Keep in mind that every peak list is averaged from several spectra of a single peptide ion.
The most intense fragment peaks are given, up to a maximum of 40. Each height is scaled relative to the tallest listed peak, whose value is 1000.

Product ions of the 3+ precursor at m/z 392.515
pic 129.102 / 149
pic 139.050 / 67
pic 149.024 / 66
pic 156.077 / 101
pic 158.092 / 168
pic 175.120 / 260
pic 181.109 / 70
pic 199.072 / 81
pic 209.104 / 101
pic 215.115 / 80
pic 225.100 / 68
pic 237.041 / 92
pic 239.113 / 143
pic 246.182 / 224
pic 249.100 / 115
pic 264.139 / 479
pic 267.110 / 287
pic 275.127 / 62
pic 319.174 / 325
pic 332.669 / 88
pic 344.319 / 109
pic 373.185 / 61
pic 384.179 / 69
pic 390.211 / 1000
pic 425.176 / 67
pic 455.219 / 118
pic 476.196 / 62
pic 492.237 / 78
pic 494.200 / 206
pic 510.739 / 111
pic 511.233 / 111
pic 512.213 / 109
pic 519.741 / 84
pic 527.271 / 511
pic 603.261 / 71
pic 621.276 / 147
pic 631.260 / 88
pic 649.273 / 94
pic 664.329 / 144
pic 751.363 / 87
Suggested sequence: HESASHHASGR (confident, 99%)
PTMs: none
Chemical formula: C46H70N20O17
Calculated monoisotopic mass: 1174.5228 Da
Explained intensity: 82%
Taxon: Homo sapiens
Peak annotations: y4 390.211, y5 527.271, y5^2 264.139, y3 319.174, b2 267.110, y1 175.120, b5-H2O 494.200, y1-NH3 158.092, a6 621.276, y6 664.329, a2 239.113, y9^2 455.219, b2-H2O 249.100, y10-H2O^2 510.739, y10-NH3^2 511.233, b5 512.213, int. HA 209.104, b6 649.273, y6^2 332.669, b6-H2O 631.260, y7 751.363, y10^2 519.741, y2-NH3 215.115, int. HA-CO 181.109, int. SH 225.100, b4 425.176, int. HH 275.127, y4-NH3 373.185

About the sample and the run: Taxonomy: Homo sapiens. Acquired with HCD fragmentation.